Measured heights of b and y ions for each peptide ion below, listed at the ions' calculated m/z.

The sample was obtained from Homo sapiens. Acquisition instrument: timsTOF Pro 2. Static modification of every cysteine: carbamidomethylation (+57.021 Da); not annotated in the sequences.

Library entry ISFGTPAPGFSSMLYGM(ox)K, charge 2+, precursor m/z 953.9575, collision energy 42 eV
'351.17': 902 (y3)
'506.26': 804 (b5)
'514.23': 451 (y4)
'603.31': 549 (b6)
'674.35': 1000 (b7)
'771.40': 804 (b8)
'845.39': 412 (y7)
'1136.51': 431 (y10)
'1401.65': 745 (y13)

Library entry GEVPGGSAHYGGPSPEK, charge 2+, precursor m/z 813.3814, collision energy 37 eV
'671.34': 1000 (y7)
'792.36': 693 (b9)
'834.40': 161 (y8)
'971.46': 339 (y9)
'1186.55': 161 (y12)
'1243.57': 339 (y13)

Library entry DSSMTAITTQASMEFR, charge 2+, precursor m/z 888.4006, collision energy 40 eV
'290.10': 271 (b3)
'451.23': 556 (y3)
'522.19': 284 (b5)
'582.27': 383 (y4)
'669.30': 296 (y5)
'706.31': 1000 (b7)
'740.34': 642 (y6)
'969.45': 407 (y8)
'1070.49': 148 (y9)

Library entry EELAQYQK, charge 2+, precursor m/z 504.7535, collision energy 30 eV
'259.09': 54 (b2)
'275.17': 186 (y2)
'372.18': 25 (b3)
'438.23': 287 (y3)
'566.29': 272 (y4)
'637.33': 1000 (y5)
'750.41': 198 (y6)
'879.46': 56 (y7)

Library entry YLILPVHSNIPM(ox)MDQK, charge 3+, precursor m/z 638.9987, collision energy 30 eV
'275.17': 667 (y2)
'277.15': 694 (b2)
'383.17': 444 (y6(2+))
'390.24': 681 (b3)
'521.24': 306 (y4)
'668.27': 458 (y5)
'706.84': 736 (y12(2+))
'763.38': 1000 (y13(2+))
'763.40': 500 (b13(2+))
'765.33': 542 (y6)
'819.92': 833 (y14(2+))
'820.91': 736 (b14(2+))
'876.46': 611 (y15(2+))
'878.41': 361 (y7)
'1079.49': 583 (y9)

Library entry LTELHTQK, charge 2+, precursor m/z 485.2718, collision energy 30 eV
'344.18': 359 (b3)
'376.22': 787 (y3)
'457.27': 553 (b4)
'513.28': 835 (y4)
'594.32': 243 (b5)
'626.36': 612 (y5)
'755.40': 1000 (y6)
'856.45': 622 (y7)

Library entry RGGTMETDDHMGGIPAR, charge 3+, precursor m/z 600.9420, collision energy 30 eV
'343.21': 342 (y3)
'367.17': 382 (b7(2+))
'372.20': 829 (b4)
'419.72': 697 (y8(2+))
'477.23': 1000 (y9(2+))
'503.24': 658 (b5)
'513.31': 790 (y5)
'550.72': 737 (b10(2+))
'570.34': 987 (y6)
'585.27': 592 (y11(2+))
'616.25': 697 (b11(2+))
'632.28': 303 (b6)
'644.76': 382 (b12(2+))
'673.27': 342 (b13(2+))
'701.38': 645 (y7)
'729.81': 750 (b14(2+))
'838.44': 132 (y8)
'848.36': 368 (b8)
'963.38': 290 (b9)

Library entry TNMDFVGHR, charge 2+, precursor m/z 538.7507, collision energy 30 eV
'216.10': 307 (b2)
'312.18': 295 (y2)
'369.20': 585 (y3)
'462.17': 170 (b4)
'468.27': 585 (y4)
'609.23': 125 (b5)
'615.34': 307 (y5)
'708.30': 125 (b6)
'730.36': 1000 (y6)
'861.40': 284 (y7)
'902.38': 188 (b8)
'975.45': 62 (y8)

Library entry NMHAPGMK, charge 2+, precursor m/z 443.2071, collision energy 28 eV
'278.15': 353 (y2)
'335.17': 713 (y3)
'383.15': 279 (b3)
'432.23': 1000 (y4)
'454.19': 404 (b4)
'503.26': 235 (y5)
'608.26': 81 (b6)
'640.32': 338 (y6)

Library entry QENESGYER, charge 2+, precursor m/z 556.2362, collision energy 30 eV
'258.11': 89 (b2)
'304.16': 673 (y2)
'372.15': 155 (b3)
'467.22': 595 (y3)
'501.19': 280 (b4)
'524.25': 851 (y4)
'611.28': 1000 (y5)
'740.32': 524 (y6)
'854.36': 375 (y7)
'983.41': 214 (y8)

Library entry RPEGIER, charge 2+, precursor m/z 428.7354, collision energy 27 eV
'304.16': 675 (y2)
'383.20': 450 (b3)
'417.25': 137 (y3)
'440.23': 363 (b4)
'474.27': 1000 (y4)
'553.31': 700 (b5)
'603.31': 587 (y5)
'682.35': 800 (b6)
'700.36': 788 (y6)

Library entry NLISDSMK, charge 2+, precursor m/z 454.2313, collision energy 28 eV
'278.15': 74 (y2)
'365.19': 452 (y3)
'428.25': 74 (b4)
'480.21': 341 (y4)
'567.24': 748 (y5)
'680.33': 1000 (y6)
'793.41': 74 (y7)

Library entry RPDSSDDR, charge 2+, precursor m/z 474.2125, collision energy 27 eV
'254.16': 269 (b2)
'290.15': 1000 (y2)
'369.19': 370 (b3)
'456.22': 556 (b4)
'492.20': 398 (y4)
'543.25': 500 (b5)
'579.24': 574 (y5)
'658.28': 602 (b6)
'694.26': 259 (y6)
'773.31': 259 (b7)
'791.32': 454 (y7)